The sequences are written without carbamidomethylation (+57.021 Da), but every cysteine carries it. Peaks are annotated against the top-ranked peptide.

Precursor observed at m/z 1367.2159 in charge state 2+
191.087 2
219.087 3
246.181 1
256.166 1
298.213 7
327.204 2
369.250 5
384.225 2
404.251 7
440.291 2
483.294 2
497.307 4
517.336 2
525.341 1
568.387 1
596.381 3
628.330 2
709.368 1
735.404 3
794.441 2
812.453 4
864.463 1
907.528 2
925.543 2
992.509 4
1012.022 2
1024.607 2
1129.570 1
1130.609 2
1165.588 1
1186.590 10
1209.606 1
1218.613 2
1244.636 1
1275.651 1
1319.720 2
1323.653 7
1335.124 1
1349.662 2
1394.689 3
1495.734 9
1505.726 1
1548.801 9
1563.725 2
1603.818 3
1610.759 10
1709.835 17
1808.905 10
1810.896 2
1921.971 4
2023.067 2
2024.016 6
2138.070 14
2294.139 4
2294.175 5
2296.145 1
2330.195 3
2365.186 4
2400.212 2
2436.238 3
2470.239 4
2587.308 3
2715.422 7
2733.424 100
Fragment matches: 246.18 [y2], 404.25 [y4], 517.34 [y5], 735.40 [y7], 864.46 [y8], 992.51 [y9], 1129.57 [y10], 1186.59 [y11], 1323.65 [y12], 1394.69 [y13], 1495.73 [y14], 1610.76 [y15], 1709.84 [y16], 1808.91 [y17], 1921.97 [y18], 2023.07 [y19], 1012.02 [y19²⁺], 2138.07 [y20], 2294.14 [y22], 2365.19 [y23], 2436.24 [y24], 1218.61 [y24²⁺], 298.21 [b3], 369.25 [b4], 440.29 [b5], 497.31 [b6], 596.38 [b7], 812.45 [b9], 925.54 [b10], 1024.61 [b11], 2330.20 [b23], 1165.59 [b23²⁺], 1244.64 [b25²⁺], 2587.31 [b26], 1209.61 [y24-H2O²⁺], 794.44 [b9-H2O], 907.53 [b10-H2O], 2400.21 [b24-NH3], 2470.24 [b25-H2O], 568.39 [a7], 2733.42 [precursor], 256.17 [internal LAA]
Putative IDs:
#1 ALLAAGVDTLVVDTAHGHQESMISAVK [99%]
Error: +0.2 ppm
From protein: GMP reductase (guaB3, A0ABY3ZAC7)
Position in protein: 233-259
Protein's organism: Streptomyces rimosus
Observed mass: 2732.417 Da
Residues the ladder does not order: A1-L3, S21-M22, S24-A25

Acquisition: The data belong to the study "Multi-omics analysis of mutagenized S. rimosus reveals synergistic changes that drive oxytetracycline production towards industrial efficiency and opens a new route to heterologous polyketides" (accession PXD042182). The biological material was derived from Streptomyces rimosus subsp. rimosus. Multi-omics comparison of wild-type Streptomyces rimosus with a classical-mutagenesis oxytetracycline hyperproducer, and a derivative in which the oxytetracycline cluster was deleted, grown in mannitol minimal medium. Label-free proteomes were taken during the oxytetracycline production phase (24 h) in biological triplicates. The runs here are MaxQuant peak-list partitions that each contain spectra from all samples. Experimental condition: material: cells. The enzyme used for digestion was trypsin. MS used: Q Exactive HF. Fragments with a clear isotope pattern were recalculated as singly charged ions.